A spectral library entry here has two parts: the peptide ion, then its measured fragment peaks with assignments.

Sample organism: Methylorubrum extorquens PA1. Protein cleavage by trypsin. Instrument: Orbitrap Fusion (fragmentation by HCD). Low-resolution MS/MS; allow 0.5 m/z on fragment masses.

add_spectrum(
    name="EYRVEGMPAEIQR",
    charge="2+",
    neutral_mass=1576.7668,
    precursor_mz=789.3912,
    ions=[(112.24,5),(175.16,14,"y1+"),(246.14,22),(388.09,6),(416.28,15,"y3+"),(449.35,6,"b3+"),(483.29,4),(498.35,7),(500.31,5),(531.33,5,"b4-NH3+"),(567.83,5),(609.85,6),(612.41,6),(643.28,4),(677.29,10,"b5+"),(682.50,5),(696.46,8,"y6-NH3+"),(699.50,5),(713.50,12,"y6+"),(715.37,6),(725.05,100,"y12++"),(725.83,12),(728.61,7),(751.22,5),(758.88,4),(767.72,6),(771.65,7),(772.43,7),(780.65,89,"prec-H2O++"),(781.62,6),(798.33,5),(810.59,6),(848.61,5),(865.44,7,"b7+"),(901.51,26,"y8+"),(1030.60,4,"y9+"),(1129.71,8,"y10+"),(1162.67,17,"b10+"),(1275.85,8,"b11+"),(1403.73,10,"b12+")]
)
Certainty: 0.99